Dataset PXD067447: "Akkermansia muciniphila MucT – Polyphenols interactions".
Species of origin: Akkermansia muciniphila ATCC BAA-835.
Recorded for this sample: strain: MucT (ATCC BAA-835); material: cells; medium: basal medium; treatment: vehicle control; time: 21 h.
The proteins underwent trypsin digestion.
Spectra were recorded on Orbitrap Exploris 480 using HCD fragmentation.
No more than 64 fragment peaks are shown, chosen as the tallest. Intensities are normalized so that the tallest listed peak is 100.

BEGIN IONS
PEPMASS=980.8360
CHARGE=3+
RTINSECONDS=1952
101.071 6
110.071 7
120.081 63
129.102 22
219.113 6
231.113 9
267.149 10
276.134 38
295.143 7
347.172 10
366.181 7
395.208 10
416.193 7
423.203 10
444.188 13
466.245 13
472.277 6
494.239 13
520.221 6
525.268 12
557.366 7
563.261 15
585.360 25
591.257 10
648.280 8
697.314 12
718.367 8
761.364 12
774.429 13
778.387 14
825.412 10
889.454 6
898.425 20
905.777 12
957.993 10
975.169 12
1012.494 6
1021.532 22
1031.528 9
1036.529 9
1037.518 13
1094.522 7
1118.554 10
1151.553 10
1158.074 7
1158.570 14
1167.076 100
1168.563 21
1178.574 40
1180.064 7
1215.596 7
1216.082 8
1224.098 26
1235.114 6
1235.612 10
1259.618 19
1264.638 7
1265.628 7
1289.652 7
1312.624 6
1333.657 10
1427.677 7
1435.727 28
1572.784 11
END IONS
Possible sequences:
1) KTLEIPADAKGNQFYLDFDGVMSRPK: 90%
Modifications: none
Molecular formula: C132H206N34O40S
Mass error: +0.4 ppm
Share of listed intensity explained: 28%
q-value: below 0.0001
Neutral mass: 2939.486 Da
Marked peaks: 120.081 immonium F, 1178.574 y21++, 585.360 b5, 129.102 y1-H2O, 774.429 y7, 975.169 p-NH3+++, 1235.612 y22++ isotope, 1151.553 y10, 1036.529 y9, 557.366 a5, 1094.522 y19++, 1264.638 y11, 472.277 b4, 889.454 y8, 1235.114 y22++, 101.071 immonium Q